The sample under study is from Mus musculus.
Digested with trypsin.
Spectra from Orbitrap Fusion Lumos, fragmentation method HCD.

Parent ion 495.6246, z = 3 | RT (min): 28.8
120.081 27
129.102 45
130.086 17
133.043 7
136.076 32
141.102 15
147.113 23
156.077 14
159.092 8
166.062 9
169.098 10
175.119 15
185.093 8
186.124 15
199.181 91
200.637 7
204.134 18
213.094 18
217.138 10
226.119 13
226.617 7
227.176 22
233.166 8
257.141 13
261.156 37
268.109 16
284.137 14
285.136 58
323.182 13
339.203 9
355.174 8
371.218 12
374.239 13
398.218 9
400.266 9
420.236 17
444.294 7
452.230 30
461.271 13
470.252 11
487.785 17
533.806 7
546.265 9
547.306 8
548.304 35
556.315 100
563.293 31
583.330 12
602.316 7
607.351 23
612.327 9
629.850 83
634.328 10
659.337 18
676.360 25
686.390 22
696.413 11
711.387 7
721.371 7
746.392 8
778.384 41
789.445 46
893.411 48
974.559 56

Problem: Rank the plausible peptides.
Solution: LIFHK(cam)IQSSLGGK - 90%

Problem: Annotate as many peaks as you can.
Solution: Imm-F = 120.081, y1-H2O = 129.102, y1-NH3 = 130.086, y1 = 147.113, y2-H2O = 186.124, a2 = 199.181, y2 = 204.134, b2 = 227.176, internal-FH-CO = 257.141, y3 = 261.156, internal-FH = 285.136, internal-HK(cam) = 323.182, internal-IFH = 398.218, y11+++ = 420.236, y5 = 461.271, internal-FHK(cam) = 470.252, y9++ = 487.785, b9-H2O++ = 547.306, y6 = 548.304, b9++ = 556.315, internal-IFHK(cam) = 583.330, y11++ = 629.850, y7-NH3 = 659.337, y7 = 676.360, y12++ = 686.390, b5 = 696.413, y8 = 789.445, y9 = 974.559